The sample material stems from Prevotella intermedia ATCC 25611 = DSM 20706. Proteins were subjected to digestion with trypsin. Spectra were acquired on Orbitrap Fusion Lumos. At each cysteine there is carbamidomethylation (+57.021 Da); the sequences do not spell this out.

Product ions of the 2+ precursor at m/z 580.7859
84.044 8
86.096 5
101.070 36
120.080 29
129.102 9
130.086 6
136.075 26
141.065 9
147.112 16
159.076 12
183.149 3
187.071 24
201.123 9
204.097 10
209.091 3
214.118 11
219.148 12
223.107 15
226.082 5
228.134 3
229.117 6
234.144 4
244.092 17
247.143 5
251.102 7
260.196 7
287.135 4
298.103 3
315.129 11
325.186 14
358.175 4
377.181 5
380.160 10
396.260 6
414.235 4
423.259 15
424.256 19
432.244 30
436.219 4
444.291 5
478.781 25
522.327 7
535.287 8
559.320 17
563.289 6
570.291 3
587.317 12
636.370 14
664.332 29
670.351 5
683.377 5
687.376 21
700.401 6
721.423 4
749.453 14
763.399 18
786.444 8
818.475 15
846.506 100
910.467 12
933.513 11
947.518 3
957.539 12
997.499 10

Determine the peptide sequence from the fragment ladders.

Neutral precursor mass: 1159.557 Da, from m/z 580.7859 at charge 2+.

The y-ion series, read from the C-terminus, with a start of 19.018 (water plus a proton):
y1 147.112: +128.094 = K
y2 234.144: +87.032 = S
y4 432.244: +198.100 = a gap, perhaps P + T
y5 563.289: +131.045 = M
y6 664.332: +101.043 = T
y7 763.399: +99.067 = V
y8 910.467: +147.068 = F
y9 997.499: +87.032 = S
From the last y ion up to MH+: 163.07 = Y

So far the sequence reads YSFVTM<198.100>SK, with masses in place of the unread parts.

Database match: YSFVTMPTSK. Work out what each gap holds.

- PT: calculated 198.100, observed 198.100
The whole peptide comes to 1159.558 Da, against 1159.557 measured.

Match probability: 0.99
Assigned peaks: 120.08 is immonium F | 129.10 is y1-H2O | 130.09 is y1-NH3 | 136.08 is immonium Y | 147.11 is y1 | 223.11 is a2 | 234.14 is y2 | 251.10 is b2 | 380.16 is b3-H2O | 414.24 is y4-H2O | 432.24 is y4 | 563.29 is y5 | 664.33 is y6 | 763.40 is y7 | 910.47 is y8 | 997.50 is y9
Another precursor seems to contribute: ADQPLNVYLK/2 at m/z 580.82, with 187.07 is b2 | 260.20 is y2 | 315.13 is b3 | 423.26 is y3 | 522.33 is y4 | 636.37 is y5 | 749.45 is y6 | 846.51 is y7